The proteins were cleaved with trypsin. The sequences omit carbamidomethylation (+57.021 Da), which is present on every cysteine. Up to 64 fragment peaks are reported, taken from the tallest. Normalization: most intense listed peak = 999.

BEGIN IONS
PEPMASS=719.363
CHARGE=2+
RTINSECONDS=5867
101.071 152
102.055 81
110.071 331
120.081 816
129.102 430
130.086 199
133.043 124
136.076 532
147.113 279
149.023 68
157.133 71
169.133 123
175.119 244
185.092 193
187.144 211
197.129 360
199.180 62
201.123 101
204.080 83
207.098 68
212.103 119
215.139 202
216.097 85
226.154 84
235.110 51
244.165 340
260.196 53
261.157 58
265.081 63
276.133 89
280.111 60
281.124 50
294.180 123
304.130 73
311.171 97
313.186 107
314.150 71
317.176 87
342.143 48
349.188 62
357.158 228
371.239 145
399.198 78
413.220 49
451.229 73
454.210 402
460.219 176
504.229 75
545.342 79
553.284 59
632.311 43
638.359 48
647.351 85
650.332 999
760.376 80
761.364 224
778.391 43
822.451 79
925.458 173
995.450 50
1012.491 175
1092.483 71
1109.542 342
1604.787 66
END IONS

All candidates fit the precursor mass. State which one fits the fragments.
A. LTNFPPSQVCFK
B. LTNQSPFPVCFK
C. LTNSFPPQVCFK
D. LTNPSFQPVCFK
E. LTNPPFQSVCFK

LTNPSFQPVCFK, option D.

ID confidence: 99%
Peak assignments: 147.113: y1, 294.180: y2, 454.210: y3, 553.284: y4, 650.332: y5, 778.391: y6, 925.458: y7, 1012.491: y8, 1109.542: y9, 215.139: b2, 129.102: y1-H2O, 130.086: y1-NH3, 761.364: y6-NH3, 197.129: b2-H2O, 311.171: b3-H2O, 187.144: a2, 185.092: internal PS, 212.103: internal NP, 216.097: internal TN, 276.133: internal FQ, 357.158: internal PVC, 460.219: internal PSFQ, 504.229: internal PVCF, 101.071: Imm-Q, 120.081: Imm-F, 133.043: Imm-C(cam)